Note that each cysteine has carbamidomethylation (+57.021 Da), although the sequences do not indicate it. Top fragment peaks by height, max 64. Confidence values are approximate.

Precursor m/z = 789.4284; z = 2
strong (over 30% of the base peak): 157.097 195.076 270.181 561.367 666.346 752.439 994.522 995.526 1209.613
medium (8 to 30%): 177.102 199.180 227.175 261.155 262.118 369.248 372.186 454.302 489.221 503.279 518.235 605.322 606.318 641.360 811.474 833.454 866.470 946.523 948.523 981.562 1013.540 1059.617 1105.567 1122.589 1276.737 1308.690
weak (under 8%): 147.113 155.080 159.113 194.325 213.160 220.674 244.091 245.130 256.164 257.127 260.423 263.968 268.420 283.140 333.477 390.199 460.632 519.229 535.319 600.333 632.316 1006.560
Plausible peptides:
* [Carbamyl]-LLVSQGASIYIENK (confidence 99%)
Mods: carbamylation on the N-terminus
Calculated mass: 1576.8461 Da
Error: -2.4 ppm
Intensity explained: 52%
Bond coverage: 12 of 13
From protein: 26S proteasome non-ATPase regulatory subunit 10 (PSMD10, O75832)
Precursor neutral mass: 1576.842 Da
Order taken from the database: S8-I9
Peaks accounted for: 270.18: b2+ | 1209.61: y11+ | 157.10: b1+ | 995.53: y9+ M+1 | 994.52: y9+ | 666.35: y5+ | 369.25: b3+ | 261.16: y2+ | 1308.69: y12+ | 641.36: b6+ | 1105.57: y10-NH3+ | 372.19: y3-H2O+ | 1122.59: y10+ | 866.47: y7+ | 503.28: y4+ | 390.20: y3+ | 244.09: int. EN | 213.16: int. LV | 147.11: y1+

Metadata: Species: Homo sapiens. Protease used: trypsin. Fragmented using HCD.